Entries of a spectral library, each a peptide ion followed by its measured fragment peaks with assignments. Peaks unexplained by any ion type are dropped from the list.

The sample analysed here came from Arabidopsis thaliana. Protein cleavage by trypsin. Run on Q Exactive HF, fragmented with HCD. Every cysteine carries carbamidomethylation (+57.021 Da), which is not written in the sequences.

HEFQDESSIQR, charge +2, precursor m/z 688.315
110.072 : 70 [immonium H]
120.081 : 12 [immonium F]
175.120 : 16 [y1]
189.087 : 7 [internal-ES-CO]
199.069 : 8 [internal-ES-H2O]
217.083 : 7 [internal-ES]
239.114 : 28 [a2]
249.096 : 16 [b2-H2O]
267.109 : 100 [b2]
396.166 : 8 [b3-H2O]
414.174 : 8 [b3]
639.250 : 8 [b5-H2O]
657.262 : 9 [b5]
679.309 : 10 [p-H2O^2+]
719.374 : 12 [y6]
834.380 : 11 [y7]
962.446 : 10 [y8]
1109.528 : 93 [y9]
1238.568 : 15 [y10]
Probability: 99%

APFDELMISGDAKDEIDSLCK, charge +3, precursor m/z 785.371
120.081 : 99 [immonium F]
129.102 : 79 [y1-H2O]
130.087 : 20 [y1-NH3]
141.102 : 100 [a2]
147.113 : 49 [y1]
169.097 : 91 [b2]
245.129 : 38 [y4-H2O^2+]
307.143 : 61 [y2]
316.164 : 27 [b3]
358.160 : 28 [internal-DEL]
360.156 : 40 [internal-PFD]
392.147 : 19 [internal-FDE]
431.189 : 30 [b4]
489.201 : 36 [internal-PFDE]
507.261 : 50 [y4]
560.227 : 23 [b5]
589.792 : 44 [y10^2+]
602.284 : 22 [internal-PFDEL]
622.286 : 27 [y5]
673.322 : 19 [b6]
719.325 : 51 [y13^2+]
733.323 : 19 [internal-PFDELM]
735.372 : 21 [y6]
761.690 : 97 [y20^3+]
775.871 : 47 [y14^2+]
841.395 : 62 [y15^2+]
897.937 : 35 [y16^2+]
962.461 : 26 [y17^2+]
979.439 : 38 [y8]
1019.970 : 61 [y18^2+]
1093.505 : 76 [y19^2+]
1178.571 : 23 [y10]
1437.661 : 20 [y13]
Probability: 99%

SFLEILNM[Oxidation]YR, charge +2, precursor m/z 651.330
120.081 : 100 [immonium F]
136.076 : 17 [immonium Y]
175.119 : 42 [y1]
207.112 : 92 [a2]
215.137 : 15 [internal-LE-CO]
235.108 : 81 [b2]
243.133 : 27 [internal-LE]
348.189 : 23 [b3]
477.237 : 18 [b4]
599.261 : 46 [y4]
712.346 : 64 [y5]
825.422 : 39 [y6]
954.473 : 56 [y7]
Probability: 99%

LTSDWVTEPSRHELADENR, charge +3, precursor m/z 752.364
110.071 : 7 [immonium H]
159.092 : 8 [immonium W]
173.128 : 32 [internal-VT-CO]
175.119 : 51 [y1]
187.144 : 54 [a2]
197.128 : 22 [b2-H2O]
201.124 : 60 [internal-VT]
215.140 : 43 [b2]
284.159 : 12 [b3-H2O]
289.161 : 19 [y2]
389.146 : 7 [internal-SDW]
399.188 : 6 [b4-H2O]
417.198 : 27 [b4]
418.202 : 31 [y3]
603.275 : 9 [b5]
662.321 : 57 [y11^2+]
717.346 : 7 [y6]
726.847 : 14 [y12^2+]
777.371 : 100 [y13^2+]
826.901 : 71 [y14^2+]
919.944 : 30 [y15^2+]
977.456 : 27 [y16^2+]
1020.969 : 64 [y17^2+]
1071.488 : 25 [y18^2+]
Probability: 99%